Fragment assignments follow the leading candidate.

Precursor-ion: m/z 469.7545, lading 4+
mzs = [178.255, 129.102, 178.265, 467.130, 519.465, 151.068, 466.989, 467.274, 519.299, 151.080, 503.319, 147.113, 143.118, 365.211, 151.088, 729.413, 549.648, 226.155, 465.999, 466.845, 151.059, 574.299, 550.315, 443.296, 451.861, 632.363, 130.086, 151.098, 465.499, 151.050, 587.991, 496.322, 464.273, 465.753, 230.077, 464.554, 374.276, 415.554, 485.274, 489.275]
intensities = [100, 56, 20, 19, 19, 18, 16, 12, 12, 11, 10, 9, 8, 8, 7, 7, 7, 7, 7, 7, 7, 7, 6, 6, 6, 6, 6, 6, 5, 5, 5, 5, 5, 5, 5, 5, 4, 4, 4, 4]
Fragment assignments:
ion	m/z
y1-H2O+	129.102
y1-NH3+	130.086
y1+	147.113
b2+	230.077
y6++	365.211
y3+	374.276
b11+++	415.554
p-NH3++++	465.499
p-NH3++++ 13C	465.753
p-NH3++++ 13C2	465.999
y4+	503.319
y14+++	549.648
b10++	574.299
y15+++	587.991
y5+	632.363
y6+	729.413
Best candidate: NDMKVRKSSTPEEVKK
Probability correct: 90%
Other candidates: none close
PTMs: none
Monoisotopic mass: 1874.9884 Da
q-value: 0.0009
Organism: Homo sapiens
Order not fixed by the main ion series: M3-T10, V14-K15

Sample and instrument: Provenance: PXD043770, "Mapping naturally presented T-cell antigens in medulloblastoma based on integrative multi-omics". The sample was sourced from Homo sapiens. Sample details: material: brain tumor tissue; clinical group: medulloblastoma; extract: HLA class II immunoprecipitation (Tü39 and L243). Enzyme field: none; sample not digested. Mass spectrometer: Orbitrap Fusion Lumos. Fragmentation method: HCD.